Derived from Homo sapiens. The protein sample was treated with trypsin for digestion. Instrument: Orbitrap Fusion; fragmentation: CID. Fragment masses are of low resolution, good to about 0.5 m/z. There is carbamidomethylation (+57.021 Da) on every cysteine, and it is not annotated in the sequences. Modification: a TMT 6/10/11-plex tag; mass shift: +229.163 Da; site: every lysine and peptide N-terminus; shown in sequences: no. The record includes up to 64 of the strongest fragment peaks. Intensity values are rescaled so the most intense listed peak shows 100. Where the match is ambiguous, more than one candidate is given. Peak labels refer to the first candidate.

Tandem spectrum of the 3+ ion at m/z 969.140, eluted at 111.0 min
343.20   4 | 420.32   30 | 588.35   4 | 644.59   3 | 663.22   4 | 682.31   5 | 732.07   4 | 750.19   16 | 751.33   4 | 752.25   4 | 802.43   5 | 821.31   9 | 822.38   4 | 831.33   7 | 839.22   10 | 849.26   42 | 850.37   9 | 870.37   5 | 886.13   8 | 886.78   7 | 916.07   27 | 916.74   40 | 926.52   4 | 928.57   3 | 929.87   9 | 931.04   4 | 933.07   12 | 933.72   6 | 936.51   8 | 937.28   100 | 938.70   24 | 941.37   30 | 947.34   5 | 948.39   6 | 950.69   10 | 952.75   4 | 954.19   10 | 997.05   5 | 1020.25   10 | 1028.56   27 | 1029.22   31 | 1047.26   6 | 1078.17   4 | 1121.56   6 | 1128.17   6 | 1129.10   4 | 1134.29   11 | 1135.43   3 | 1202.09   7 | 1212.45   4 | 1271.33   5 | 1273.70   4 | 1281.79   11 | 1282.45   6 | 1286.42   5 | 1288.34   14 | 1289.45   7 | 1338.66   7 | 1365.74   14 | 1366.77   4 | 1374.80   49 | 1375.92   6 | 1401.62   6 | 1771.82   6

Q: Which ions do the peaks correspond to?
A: y4 (839.22), y4++ (420.32), y5 +D (954.19), y7 +SS (1128.17), y8 +C (1288.34), y8++ (644.59), y9 +I (1401.62), y11++ +TT (802.43), y13 +PA (1771.82), y13++ (886.13), y14++ +S (929.87), y16++ +PT (1028.56), y17++ +V (1078.17), y19++ +CS (1202.09), y20++ +C (1281.79), b1 +L (343.20), b3 +CC (663.22), b4 +S (750.19), b5 +V (849.26), b7 +PT (1047.26), b8 +S (1134.29), b15++ (933.07), b18++ +SDK (1212.45), b20++ +FC (1365.74), y5-NH3 (937.28), y8-NH3 (1271.33), b4-H2O (732.07), b5-H2O (831.33), y4-H2O or a5 (821.31), y16-NH3++ or y16-H2O++ (1020.25), b4 isotope (751.33), b5 isotope (850.37), y7 isotope (1129.10), b8 isotope (1135.43), y8 isotope (1289.45)

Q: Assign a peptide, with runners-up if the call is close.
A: LCCSVPTSPATTICSSDKFCR
Reliability: firm
Also possible: none in contention

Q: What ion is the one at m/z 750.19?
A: mz=750.19; ion=b4; description=the first 4 residues (LCCS), charge 1+

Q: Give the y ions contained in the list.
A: y4, y5, y7, y8, y9, y11, y13, y14, y16, y17, y19 and y20.

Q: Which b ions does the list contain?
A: b1, b3, b4, b5, b7, b8, b15, b18 and b20.

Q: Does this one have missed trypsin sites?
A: The sequence shows 1: after K18.